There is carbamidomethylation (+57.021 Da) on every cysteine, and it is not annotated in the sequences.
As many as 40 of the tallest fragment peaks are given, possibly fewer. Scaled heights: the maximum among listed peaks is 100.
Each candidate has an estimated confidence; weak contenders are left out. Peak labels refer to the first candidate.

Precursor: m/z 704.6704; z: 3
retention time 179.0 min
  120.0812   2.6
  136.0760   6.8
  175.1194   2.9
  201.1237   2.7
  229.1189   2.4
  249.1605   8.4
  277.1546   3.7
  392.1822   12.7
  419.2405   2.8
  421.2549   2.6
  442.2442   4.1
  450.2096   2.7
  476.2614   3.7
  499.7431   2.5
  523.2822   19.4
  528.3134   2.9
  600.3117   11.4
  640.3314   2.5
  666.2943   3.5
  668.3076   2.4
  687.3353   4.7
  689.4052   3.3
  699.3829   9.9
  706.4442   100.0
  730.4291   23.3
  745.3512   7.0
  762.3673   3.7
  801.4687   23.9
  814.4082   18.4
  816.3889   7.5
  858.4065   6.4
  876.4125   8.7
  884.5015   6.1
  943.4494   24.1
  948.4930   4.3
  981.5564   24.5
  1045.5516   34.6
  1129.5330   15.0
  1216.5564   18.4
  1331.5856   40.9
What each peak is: 442.24 is y4, 600.31 is y6 +GT, 699.38 is y7 +V, 814.41 is y8 +D, 943.45 is y9 +E, 1129.53 is y10 +W, 1216.56 is y11 +S, 1331.59 is y12 +D, 666.29 is y12 2+, 277.15 is b2 +IY, 392.18 is b3 +D, 249.16 is a2, 136.08 is immonium Y
Matches:
1. IYDIYLDSWEDVGTHGTK (prob. 99%)
Mods: none; Chemical formula: C96H138N22O32; Theoretical neutral mass: 2110.9848 Da; Precursor mass error: +2.2 ppm; Matched intensity: 36%; Protein's organism: Toxoplasma gondii; Neutral mass: 2110.989 Da

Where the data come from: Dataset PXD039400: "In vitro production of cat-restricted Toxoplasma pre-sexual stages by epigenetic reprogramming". Organisms in this study: Homo sapiens and Toxoplasma gondii RH. Sample details: strain: RH AP2XII-1 mAID / AP2XI-2 mAID; material: infected human foreskin fibroblast cells; genotype: AP2XII-1 and AP2XI-2 conditional double knockdown (auxin-inducible degron); treatment: indole-3-acetic acid (AP2 depletion); time: 48 h; medium: DMEM with 10% fetal bovine serum. The protease used was trypsin. Instrument of acquisition: Q Exactive HF.